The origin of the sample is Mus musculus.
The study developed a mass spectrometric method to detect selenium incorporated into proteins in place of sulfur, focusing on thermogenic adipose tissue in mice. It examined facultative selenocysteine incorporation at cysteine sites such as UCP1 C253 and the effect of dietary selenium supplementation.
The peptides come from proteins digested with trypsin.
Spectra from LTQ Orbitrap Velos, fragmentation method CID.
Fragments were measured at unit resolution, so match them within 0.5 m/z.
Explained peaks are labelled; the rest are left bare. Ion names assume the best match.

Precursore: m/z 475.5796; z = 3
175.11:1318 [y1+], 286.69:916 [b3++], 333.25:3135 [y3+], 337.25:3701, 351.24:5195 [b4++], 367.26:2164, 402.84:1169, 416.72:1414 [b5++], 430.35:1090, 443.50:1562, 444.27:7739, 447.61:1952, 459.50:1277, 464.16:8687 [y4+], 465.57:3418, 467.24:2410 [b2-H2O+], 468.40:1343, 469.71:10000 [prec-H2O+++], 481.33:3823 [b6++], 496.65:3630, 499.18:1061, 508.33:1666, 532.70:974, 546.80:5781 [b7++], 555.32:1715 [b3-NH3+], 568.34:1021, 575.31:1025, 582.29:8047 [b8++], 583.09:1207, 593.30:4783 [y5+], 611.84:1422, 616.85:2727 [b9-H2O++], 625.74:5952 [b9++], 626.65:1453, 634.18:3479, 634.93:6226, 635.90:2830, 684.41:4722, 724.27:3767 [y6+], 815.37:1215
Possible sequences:
#1 [+229.1629]-RVSEMEMASR (99%)
Mods: a TMT 6/10/11-plex tag on the N-terminus; Elemental formula: C54[13C]4H102N17[15N]O19S2; Monoisotopic mass: 1423.7115 Da; Error: +3.9 ppm; Backbone bonds with an ion: 7 of 9; Observed mass: 1423.717 Da; Residues the ladder does not order: R1-S3